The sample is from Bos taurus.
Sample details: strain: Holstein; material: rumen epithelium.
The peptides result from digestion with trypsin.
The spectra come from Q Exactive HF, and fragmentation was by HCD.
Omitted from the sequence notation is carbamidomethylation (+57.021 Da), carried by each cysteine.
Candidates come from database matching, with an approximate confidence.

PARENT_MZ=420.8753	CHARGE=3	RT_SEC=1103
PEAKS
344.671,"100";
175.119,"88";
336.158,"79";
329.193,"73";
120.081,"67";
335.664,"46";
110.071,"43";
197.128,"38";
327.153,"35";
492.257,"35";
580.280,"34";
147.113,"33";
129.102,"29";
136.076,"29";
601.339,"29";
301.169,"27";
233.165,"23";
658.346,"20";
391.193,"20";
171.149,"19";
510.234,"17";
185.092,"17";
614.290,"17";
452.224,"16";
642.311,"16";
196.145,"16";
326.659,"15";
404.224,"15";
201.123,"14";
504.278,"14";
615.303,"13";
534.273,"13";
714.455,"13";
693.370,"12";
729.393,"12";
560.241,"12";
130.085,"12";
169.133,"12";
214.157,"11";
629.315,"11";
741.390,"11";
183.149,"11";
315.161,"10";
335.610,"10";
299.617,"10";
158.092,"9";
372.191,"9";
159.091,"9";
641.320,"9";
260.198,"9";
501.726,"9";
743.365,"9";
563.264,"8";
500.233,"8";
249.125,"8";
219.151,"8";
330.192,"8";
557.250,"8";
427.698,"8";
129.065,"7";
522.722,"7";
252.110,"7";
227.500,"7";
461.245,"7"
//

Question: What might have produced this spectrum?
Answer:
  QIFENHYPGR (99%)

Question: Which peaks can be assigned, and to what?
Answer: immonium H (110.071), immonium F (120.081), immonium Y (136.076), y1-NH3 (158.092), y1 (175.119), a2 (214.157), y5++ (315.161), y3 (329.193), b3-NH3 (372.191), y7-H2O++ (427.698), y4 (492.257), y8-NH3++ (501.726), y8++ (510.234), b5-H2O (614.290), y5 (629.315), y6 (743.365)

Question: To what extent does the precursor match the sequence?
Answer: The m/z calculates to 420.8755, so the error is -0.5 ppm.